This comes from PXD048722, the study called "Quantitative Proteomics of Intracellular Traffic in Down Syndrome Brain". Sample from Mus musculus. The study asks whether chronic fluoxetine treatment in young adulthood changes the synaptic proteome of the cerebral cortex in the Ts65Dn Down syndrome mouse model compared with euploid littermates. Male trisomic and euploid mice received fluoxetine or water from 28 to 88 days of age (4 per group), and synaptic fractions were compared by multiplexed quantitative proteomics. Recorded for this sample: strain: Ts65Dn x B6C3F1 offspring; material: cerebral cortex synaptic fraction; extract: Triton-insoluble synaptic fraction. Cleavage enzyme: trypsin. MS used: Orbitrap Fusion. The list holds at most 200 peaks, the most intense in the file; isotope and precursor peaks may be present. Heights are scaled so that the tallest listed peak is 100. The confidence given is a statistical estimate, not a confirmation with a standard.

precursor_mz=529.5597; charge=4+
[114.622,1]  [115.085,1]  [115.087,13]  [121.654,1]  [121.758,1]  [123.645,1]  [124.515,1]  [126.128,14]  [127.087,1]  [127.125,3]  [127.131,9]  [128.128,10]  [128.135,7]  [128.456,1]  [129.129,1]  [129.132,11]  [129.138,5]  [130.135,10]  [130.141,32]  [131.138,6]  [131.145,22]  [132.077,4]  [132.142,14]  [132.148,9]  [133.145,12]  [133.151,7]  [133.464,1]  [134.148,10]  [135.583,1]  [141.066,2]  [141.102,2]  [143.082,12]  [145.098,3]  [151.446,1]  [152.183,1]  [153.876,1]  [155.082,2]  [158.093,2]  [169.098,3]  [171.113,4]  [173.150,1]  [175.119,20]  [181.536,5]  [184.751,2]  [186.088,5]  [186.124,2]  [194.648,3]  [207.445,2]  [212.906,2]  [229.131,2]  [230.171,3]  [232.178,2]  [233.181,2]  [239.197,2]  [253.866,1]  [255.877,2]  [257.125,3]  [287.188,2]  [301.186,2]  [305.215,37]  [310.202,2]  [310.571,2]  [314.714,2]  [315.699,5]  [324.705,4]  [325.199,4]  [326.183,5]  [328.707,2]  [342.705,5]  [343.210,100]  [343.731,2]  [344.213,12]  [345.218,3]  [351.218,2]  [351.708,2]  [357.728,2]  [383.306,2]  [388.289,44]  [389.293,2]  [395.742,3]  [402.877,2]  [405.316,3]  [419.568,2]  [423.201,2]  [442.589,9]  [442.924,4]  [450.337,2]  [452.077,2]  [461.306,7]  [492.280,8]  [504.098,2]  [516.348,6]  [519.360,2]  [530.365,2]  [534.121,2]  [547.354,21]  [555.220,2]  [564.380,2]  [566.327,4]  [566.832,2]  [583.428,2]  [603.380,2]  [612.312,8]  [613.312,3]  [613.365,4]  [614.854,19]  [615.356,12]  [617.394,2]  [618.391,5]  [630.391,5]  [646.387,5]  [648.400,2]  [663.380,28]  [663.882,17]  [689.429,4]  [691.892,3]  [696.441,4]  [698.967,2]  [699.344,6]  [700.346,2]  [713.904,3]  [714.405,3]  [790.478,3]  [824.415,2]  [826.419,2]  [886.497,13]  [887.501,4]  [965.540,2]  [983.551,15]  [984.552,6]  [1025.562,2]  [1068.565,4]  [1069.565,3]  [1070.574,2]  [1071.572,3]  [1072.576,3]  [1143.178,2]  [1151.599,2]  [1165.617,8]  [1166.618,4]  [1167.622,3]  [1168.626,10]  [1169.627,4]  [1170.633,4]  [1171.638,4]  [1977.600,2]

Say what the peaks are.
175.119 y1, 343.210 y3, 612.312 y6, 699.344 y7, 566.327 y8^2, 614.854 y9^2, 663.380 y10^2, 442.589 y10^3, 713.904 y11^2, 143.082 b2, 257.125 b3, 689.429 b4, 790.478 b5, 395.742 b5^2, 158.093 y1-NH3, 325.199 y3-H2O, 326.183 y3-NH3, 115.087 a2, 229.131 a3, 127.087 int. PG-CO, 141.102 int. PA-CO, 155.082 int. PG, 169.098 int. PA, 186.088 int. AN, 519.360 int. NK[TMTpro]-CO, 530.365 int. PK[TMTpro], 547.354 int. NK[TMTpro], 617.394 int. PK[TMTpro]S, 618.391 int. ANK[TMTpro], 630.391 int. NK[TMTpro]T-H2O, 648.400 int. NK[TMTpro]T, 886.497 int. PK[TMTpro]SPGD, 305.215 intact tag, 126.128 reporter, 127.125 reporter, 127.131 reporter, 128.128 reporter, 128.135 reporter, 129.129 reporter, 129.132 reporter, 129.138 reporter, 130.135 reporter, 130.141 reporter, 131.138 reporter, 131.145 reporter, 132.142 reporter, 132.148 reporter, 133.145 reporter, 133.151 reporter, 134.148 reporter, 344.213 y3 M+1, 345.218 y3 M+2, 442.924 y10^3 M+1, 566.832 y8^2 M+1, 613.312 y6 M+1, 615.356 y9^2 M+1, 663.882 y10^2 M+1, 700.346 y7 M+1, 714.405 y11^2 M+1, 887.501 int. PK[TMTpro]SPGD M+1

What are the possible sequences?
1. AANK[TMTpro]TPPK[TMTpro]SPGDPAR	99%

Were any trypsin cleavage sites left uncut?
It contains 2, located after K4 and K8.

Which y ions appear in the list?
y1, y3, y6, y7, y8, y9, y10 and y11.